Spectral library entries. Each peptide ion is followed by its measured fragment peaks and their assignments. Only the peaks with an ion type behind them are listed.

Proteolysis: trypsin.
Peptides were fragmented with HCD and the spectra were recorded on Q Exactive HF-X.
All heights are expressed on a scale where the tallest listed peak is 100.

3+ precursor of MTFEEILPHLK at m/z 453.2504
102.057 5 imm E
104.055 39 imm M
110.073 4 imm H
120.083 42 imm F
129.104 4 y1-H2O
147.115 8 y1
205.103 25 a2
207.127 4 PH-CO internal
215.089 6 b2-H2O
221.131 38 TF-CO internal
231.116 4 TF-H2O internal
233.098 14 b2
235.122 42 PH internal
247.661 13 y4++
249.127 33 TF internal
251.153 7 HL internal
259.094 8 EE internal
260.201 12 y2
277.122 22 FE internal
304.203 4 y5++
348.207 11 LPH internal
354.171 4 EEI-H2O internal
362.156 5 b3-H2O
372.182 6 EEI internal
378.170 8 TFE internal
397.260 17 y3
406.166 17 FEE internal
416.264 4 y7-H2O++
476.306 6 y4-H2O
480.786 3 y8-H2O++
494.315 100 y4
507.215 8 TFEE internal
509.212 6 b4
519.252 3 FEEI internal
607.400 21 y5
620.252 4 b5-H2O
638.257 11 b5
720.488 12 y6
733.333 4 b6-H2O
831.518 4 y7-H2O
849.531 18 y7
960.562 3 y8-H2O
978.575 16 y8
Confidence: 99%

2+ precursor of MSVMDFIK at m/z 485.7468
104.055 100 imm M
120.083 13 imm F
129.104 12 y1-H2O
130.088 8 y1-NH3
147.115 17 y1
159.114 8 SV-CO internal
187.111 6 SV internal
191.087 40 a2
201.072 10 b2-H2O
219.083 27 b2
247.078 4 MD internal
260.200 16 y2
263.105 4 DF internal
300.140 12 b3-H2O
318.152 5 b3
346.148 10 VMD internal
394.149 19 MDF internal
407.270 15 y3
433.177 8 SVMD internal
493.216 5 VMDF internal
507.237 4 MDFI internal
522.299 16 y4
653.342 40 y5
752.411 41 y6
821.430 4 y7-H2O
839.444 73 y7
Confidence: 99%

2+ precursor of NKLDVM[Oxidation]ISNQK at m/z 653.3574
101.073 6 imm Q
129.104 100 y1-H2O
130.088 10 y1-NH3
147.115 22 y1
225.138 13 b2-H2O
226.122 68 b2-NH3
243.149 53 b2
257.165 6 y2-H2O
258.148 16 y2-NH3
275.176 8 y2
338.224 22 b3-H2O
339.209 9 b3-NH3
356.234 40 b3
389.219 13 y3
471.264 20 b4
475.228 6 LDVM[Oxidation] internal
476.252 30 y4
564.334 6 y10-CH4SO++
570.332 13 b5
589.342 16 y5
596.335 17 y10++
621.352 30 prec-CH4SO++
644.843 33 prec-NH3++
736.377 17 y6
771.447 10 y7-CH4SO
830.460 8 b7
835.447 20 y7
886.476 29 y8-CH4SO
950.473 59 y8
999.566 34 y9-CH4SO
1031.537 5 b9
1063.559 61 y9
Confidence: 99%

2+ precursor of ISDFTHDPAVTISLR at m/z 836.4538
110.073 8 imm H
120.083 15 imm F
143.120 5 AV-CO internal
171.115 5 AV internal
173.131 6 a2
175.121 12 y1
183.115 4 b2-H2O
201.126 13 b2
215.142 4 TI internal
253.097 13 HD internal
288.207 10 y2
298.143 4 b3-H2O
316.155 11 b3
354.146 6 THD internal
375.239 9 y3
435.232 6 a4
451.189 4 SDFT internal
463.226 4 b4
501.219 4 DFTH internal
546.263 4 b5-H2O
554.817 20 y10++
564.272 4 b5
589.373 14 y5
605.344 10 y11++
673.336 8 a6
678.872 10 y12++
683.323 5 b6-H2O
701.332 9 b6
736.384 12 y13++
779.909 14 y14++
798.358 5 b7-H2O
816.362 37 b7
827.446 20 prec-H2O++
856.536 100 y8
971.565 35 y9
1083.534 6 b10
1108.626 25 y10
1209.679 9 y11
Confidence: 99%